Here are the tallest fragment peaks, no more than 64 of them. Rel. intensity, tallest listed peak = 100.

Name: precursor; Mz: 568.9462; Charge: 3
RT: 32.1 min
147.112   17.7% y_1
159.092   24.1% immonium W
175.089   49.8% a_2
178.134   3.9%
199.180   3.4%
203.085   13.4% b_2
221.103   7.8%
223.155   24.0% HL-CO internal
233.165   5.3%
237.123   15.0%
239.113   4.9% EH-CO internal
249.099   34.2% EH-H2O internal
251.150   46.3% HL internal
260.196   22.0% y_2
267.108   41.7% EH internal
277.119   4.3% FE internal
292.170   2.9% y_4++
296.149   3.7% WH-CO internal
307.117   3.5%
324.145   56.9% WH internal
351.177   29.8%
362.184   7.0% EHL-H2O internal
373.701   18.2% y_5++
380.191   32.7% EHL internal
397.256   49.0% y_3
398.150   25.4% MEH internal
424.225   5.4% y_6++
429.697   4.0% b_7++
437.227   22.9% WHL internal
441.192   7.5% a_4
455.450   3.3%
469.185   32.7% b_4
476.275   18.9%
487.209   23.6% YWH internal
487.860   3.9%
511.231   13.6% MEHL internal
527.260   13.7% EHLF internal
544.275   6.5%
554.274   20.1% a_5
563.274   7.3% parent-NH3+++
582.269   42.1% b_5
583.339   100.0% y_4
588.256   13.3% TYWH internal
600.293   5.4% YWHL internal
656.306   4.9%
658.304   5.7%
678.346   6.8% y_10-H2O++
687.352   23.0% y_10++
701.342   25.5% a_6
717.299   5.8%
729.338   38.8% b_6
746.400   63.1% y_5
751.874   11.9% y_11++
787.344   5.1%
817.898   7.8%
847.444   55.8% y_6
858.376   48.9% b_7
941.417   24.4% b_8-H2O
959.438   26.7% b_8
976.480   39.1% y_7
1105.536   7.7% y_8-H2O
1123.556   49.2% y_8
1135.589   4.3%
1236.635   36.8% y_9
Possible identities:
#1 AMEHLFETYWHLK | 0.99
Modified residues: none
Molecular formula: C81H113N19O20S
Theoretical neutral mass: 1703.8130 Da
Precursor error: +2.2 ppm
Bond coverage: 11 of 12
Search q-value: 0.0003
Observed mass: 1703.817 Da
Cleavage: one end was not made by the enzyme
Residues the ladder does not order: A1-M2

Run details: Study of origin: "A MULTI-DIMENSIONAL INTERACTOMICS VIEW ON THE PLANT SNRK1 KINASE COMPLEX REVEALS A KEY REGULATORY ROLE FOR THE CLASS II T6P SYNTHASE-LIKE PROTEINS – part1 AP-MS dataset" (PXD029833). Organism(s): Arabidopsis thaliana. Cleaved with trypsin.